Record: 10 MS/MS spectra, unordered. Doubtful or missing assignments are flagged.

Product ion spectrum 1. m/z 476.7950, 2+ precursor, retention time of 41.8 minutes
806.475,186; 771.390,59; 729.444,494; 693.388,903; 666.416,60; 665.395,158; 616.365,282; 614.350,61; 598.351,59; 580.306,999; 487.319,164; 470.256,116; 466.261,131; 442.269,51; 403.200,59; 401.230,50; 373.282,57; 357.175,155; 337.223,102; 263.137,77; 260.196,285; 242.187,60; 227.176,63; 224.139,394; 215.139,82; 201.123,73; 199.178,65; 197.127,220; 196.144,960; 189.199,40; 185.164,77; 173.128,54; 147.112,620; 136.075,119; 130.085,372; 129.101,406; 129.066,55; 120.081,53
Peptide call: unidentified
Measured neutral mass: 951.575 Da

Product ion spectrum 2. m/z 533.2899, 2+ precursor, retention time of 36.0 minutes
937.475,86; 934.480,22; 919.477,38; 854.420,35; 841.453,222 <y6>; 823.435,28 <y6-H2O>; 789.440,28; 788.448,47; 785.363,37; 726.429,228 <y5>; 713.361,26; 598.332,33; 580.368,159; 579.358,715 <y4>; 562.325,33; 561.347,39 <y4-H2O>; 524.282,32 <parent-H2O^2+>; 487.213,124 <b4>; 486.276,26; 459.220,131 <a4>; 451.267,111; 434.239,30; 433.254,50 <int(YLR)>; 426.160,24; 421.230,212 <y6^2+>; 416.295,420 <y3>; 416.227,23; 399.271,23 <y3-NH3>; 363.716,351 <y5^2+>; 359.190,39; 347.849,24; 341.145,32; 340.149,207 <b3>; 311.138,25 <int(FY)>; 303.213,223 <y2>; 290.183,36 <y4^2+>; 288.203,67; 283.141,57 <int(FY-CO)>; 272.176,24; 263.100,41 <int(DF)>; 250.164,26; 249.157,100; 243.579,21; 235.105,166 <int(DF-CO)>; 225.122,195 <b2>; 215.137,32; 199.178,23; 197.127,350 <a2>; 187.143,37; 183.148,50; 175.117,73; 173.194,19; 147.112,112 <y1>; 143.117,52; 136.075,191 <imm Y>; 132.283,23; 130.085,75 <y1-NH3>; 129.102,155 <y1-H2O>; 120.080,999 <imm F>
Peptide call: [Glu->pyro-Glu]-ELDFYLRK, moderate
Measured neutral mass: 1064.565 Da

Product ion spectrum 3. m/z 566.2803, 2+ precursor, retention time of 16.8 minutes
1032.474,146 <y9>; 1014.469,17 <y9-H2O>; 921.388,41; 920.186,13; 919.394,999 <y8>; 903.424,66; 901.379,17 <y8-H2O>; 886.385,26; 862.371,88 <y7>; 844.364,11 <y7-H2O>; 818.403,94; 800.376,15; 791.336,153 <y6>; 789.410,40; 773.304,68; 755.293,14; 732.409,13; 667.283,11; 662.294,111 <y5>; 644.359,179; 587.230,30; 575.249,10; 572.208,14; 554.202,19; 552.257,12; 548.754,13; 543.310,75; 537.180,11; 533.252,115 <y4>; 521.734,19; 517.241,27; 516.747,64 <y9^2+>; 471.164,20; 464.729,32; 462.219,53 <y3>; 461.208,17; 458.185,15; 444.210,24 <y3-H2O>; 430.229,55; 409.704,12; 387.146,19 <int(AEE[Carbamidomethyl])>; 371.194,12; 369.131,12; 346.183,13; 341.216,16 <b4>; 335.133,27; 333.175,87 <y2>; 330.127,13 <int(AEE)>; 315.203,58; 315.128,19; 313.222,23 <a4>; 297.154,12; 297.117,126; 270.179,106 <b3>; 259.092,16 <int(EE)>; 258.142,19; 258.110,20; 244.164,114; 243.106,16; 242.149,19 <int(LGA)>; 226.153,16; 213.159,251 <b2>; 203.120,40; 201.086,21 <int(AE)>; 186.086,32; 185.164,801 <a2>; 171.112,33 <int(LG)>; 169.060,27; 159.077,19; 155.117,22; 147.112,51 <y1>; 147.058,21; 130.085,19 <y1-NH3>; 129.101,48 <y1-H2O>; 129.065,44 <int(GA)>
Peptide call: VLGAEEAEE[Carbamidomethyl]K, weak; alternatively VLGAEEAE[Carbamidomethyl]EK, very weak
Measured neutral mass: 1130.546 Da

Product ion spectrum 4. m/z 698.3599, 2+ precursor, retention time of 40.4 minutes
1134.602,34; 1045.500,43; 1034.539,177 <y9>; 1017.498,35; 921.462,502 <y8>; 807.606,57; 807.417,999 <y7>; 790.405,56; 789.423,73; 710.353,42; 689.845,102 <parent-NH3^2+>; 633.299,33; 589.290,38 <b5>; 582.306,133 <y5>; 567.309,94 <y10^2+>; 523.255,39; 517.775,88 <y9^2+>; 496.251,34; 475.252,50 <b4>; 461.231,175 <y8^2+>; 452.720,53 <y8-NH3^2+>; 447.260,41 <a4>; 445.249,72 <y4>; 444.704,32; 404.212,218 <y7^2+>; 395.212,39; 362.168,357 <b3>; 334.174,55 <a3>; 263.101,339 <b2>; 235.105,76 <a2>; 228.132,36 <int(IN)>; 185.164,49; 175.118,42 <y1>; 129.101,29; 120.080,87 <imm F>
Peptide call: FDVINPQHQAAR, very strong
Calculated mass: 1394.7055 Da
Matched intensity: 86%
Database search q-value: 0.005
Species: Caenorhabditis elegans
Measured neutral mass: 1394.705 Da
Residues whose order the peaks leave open: F1-D2, P6-Q7, Q9-A11

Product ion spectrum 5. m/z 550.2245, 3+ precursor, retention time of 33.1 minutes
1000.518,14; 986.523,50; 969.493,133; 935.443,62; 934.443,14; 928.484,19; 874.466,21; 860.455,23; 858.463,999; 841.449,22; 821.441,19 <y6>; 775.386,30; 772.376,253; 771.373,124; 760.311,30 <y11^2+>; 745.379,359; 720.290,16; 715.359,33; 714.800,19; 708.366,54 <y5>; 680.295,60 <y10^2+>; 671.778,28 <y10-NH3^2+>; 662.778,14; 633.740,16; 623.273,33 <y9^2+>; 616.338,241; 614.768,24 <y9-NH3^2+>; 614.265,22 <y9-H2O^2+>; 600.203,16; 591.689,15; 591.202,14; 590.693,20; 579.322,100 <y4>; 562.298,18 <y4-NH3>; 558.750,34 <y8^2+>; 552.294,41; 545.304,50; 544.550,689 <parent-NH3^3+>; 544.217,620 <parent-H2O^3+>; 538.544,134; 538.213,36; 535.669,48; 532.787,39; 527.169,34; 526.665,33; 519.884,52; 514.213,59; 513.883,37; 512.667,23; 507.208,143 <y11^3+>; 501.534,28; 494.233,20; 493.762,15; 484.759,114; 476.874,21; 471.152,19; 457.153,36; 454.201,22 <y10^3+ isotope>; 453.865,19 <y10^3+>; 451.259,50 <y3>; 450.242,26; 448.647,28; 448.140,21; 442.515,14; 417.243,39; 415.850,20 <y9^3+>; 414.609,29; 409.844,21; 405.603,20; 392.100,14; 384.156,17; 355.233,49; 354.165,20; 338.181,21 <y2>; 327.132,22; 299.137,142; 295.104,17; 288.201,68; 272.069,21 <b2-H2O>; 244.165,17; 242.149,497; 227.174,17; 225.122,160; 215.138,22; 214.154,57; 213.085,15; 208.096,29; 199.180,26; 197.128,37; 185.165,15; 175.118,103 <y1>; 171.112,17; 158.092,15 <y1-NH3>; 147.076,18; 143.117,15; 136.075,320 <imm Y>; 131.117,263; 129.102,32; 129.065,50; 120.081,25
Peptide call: EC[Carbamidomethyl]NEEQLEQIYR + a calcium ion in place of two protons (+37.947 Da) (site open), moderate
Measured neutral mass: 1647.652 Da

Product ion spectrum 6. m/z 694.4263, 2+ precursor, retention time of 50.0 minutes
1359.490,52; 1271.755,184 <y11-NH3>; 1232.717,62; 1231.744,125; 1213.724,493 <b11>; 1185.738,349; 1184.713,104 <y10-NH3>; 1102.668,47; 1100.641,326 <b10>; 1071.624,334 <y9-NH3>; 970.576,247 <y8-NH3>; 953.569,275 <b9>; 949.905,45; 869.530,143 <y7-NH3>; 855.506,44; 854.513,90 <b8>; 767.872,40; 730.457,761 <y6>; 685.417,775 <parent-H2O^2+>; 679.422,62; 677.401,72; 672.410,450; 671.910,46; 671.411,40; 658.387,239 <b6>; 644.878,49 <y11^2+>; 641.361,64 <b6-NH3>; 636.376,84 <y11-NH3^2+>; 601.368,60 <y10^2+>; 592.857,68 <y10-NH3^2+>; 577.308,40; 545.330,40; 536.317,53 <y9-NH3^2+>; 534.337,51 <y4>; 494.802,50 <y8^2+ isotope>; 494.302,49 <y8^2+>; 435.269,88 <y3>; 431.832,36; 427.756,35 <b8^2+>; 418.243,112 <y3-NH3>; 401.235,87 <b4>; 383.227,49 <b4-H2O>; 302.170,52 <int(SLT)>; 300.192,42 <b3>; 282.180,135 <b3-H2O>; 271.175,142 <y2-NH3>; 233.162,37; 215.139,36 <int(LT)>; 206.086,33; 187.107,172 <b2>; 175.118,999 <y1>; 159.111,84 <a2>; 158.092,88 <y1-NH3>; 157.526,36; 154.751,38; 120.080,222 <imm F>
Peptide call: VSLTTRPVVFLR, very strong
Calculated mass: 1386.8347 Da
Matched intensity: 80%
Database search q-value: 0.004
Species: Caenorhabditis elegans
Measured neutral mass: 1386.838 Da
Residues whose order the peaks leave open: T5-R6, P7-V8

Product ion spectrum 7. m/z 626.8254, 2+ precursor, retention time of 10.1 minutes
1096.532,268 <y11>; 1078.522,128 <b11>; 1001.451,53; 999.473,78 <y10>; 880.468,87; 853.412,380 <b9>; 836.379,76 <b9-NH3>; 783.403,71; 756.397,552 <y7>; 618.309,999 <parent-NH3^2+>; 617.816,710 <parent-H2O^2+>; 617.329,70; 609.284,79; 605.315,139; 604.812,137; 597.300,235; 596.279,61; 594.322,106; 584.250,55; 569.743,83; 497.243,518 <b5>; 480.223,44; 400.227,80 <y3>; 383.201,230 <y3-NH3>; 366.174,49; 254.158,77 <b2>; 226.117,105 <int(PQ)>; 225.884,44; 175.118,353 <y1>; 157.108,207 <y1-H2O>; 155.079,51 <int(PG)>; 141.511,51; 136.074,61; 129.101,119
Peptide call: RPGADTP[Oxidation]AAPQR, very weak
Measured neutral mass: 1251.636 Da

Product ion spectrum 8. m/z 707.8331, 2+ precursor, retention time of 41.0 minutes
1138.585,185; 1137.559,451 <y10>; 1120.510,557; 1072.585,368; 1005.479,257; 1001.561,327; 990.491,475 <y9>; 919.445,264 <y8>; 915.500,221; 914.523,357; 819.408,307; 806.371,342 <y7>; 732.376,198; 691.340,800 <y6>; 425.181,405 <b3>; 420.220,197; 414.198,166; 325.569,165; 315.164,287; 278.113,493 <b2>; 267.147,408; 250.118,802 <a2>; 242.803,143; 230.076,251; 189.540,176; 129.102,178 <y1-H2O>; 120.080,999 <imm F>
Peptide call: NYFAIDPSSC[Propionamide]VK, weak
Measured neutral mass: 1413.652 Da

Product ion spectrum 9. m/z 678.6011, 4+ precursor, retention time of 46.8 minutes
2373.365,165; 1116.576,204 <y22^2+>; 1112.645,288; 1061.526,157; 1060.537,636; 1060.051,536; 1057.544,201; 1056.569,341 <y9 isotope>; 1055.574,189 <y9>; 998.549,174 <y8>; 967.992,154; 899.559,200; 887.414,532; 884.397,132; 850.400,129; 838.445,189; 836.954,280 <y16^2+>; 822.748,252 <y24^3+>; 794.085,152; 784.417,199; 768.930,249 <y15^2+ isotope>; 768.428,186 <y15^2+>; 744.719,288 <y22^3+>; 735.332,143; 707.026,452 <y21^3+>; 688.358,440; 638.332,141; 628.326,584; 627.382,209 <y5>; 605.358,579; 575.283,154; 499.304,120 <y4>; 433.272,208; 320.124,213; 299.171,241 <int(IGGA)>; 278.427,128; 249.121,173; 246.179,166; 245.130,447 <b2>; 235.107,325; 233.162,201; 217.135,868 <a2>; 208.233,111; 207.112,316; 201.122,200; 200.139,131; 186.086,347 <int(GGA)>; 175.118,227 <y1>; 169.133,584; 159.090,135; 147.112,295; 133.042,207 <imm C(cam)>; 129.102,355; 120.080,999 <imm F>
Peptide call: IMSFIGGAC[Carbamidomethyl]THGPGAVVGEELKNPIR as its M+1 isotope, strong
Calculated mass: 2709.3731 Da
Matched intensity: 40%
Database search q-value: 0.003
Species: Caenorhabditis elegans
Measured neutral mass: 2710.375 Da (M+1 peak)
Residues whose order the peaks leave open: I1-M2, S3-F4, G6-T10, G12-V17, E19-L21, N23-I25

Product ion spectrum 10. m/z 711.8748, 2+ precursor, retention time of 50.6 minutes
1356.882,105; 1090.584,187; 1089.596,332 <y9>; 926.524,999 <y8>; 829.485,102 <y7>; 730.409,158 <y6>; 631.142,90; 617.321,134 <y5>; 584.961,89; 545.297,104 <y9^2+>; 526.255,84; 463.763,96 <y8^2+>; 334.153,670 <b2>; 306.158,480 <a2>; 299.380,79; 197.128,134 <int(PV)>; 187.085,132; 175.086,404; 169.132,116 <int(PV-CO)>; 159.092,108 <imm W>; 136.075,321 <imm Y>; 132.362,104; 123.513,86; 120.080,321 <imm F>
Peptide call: FWYPVIE[Carbamidomethyl]QGVK, moderate
Measured neutral mass: 1421.735 Da

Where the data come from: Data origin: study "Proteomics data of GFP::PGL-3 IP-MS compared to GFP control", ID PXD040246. Species sampled: Caenorhabditis elegans. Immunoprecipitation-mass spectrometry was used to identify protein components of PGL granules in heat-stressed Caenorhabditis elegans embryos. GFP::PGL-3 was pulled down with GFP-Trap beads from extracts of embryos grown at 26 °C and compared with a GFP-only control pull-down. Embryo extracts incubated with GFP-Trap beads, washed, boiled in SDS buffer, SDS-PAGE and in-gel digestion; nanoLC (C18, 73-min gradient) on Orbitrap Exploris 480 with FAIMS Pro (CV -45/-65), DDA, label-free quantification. The sample: material: embryos; treatment: heat stress (26 °C); extract: GFP-Trap immunoprecipitation. The peptides result from digestion with trypsin. The peptide ions were fragmented by HCD; the mass spectrometer was Orbitrap Exploris 480.